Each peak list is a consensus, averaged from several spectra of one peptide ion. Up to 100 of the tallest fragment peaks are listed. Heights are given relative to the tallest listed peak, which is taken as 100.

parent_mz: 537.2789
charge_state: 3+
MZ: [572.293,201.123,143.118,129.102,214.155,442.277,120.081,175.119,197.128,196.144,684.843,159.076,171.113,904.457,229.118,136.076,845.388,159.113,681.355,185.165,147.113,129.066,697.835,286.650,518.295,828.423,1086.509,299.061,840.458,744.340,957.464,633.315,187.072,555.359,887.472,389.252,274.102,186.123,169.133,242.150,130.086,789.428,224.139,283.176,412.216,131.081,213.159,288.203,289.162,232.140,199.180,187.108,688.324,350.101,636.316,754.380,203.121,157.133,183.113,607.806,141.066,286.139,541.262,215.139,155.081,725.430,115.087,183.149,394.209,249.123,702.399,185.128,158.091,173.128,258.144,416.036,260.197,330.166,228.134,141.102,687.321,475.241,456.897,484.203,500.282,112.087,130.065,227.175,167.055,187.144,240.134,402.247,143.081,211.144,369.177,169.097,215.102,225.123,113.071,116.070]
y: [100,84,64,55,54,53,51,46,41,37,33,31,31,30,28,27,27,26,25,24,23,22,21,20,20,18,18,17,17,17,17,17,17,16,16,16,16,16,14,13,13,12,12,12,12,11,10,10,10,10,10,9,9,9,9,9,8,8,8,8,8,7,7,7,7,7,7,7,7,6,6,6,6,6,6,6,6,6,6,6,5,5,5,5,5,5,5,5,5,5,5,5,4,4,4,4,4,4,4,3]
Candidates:
1. QIPGKEEFYETLR (prob. 0.99)
Modifications: none; Calculated monoisotopic mass: 1608.8148 Da; Share of listed intensity explained: 28%; Cleavages seen: 11 of 12; Protein match: 2,4-dienoyl-CoA reductase [(2E)-enoyl-CoA-producing] (fadH, P42593); Residues: 418-430
Marked peaks:
214.155	a2
120.081	imm. F
175.119	y1
684.843	y11²⁺
136.076	imm. Y
681.355	y5
518.295	y4
828.423	y6
1086.509	y8
957.464	y7
389.252	y3
186.123	y3-H2O²⁺
242.150	b2
224.139	b2-H2O
283.176	int PGK
412.216	int PGKE
288.203	y2
688.324	int PGKEEF
636.316	y10²⁺
607.806	y9²⁺
541.262	int PGKEE
158.091	y1-NH3
456.897	y11³⁺
500.282	y4-H2O
112.087	imm. R-NH3
225.123	b2-NH3

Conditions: Organism(s): Escherichia coli. The spectra were recorded with HCD fragmentation.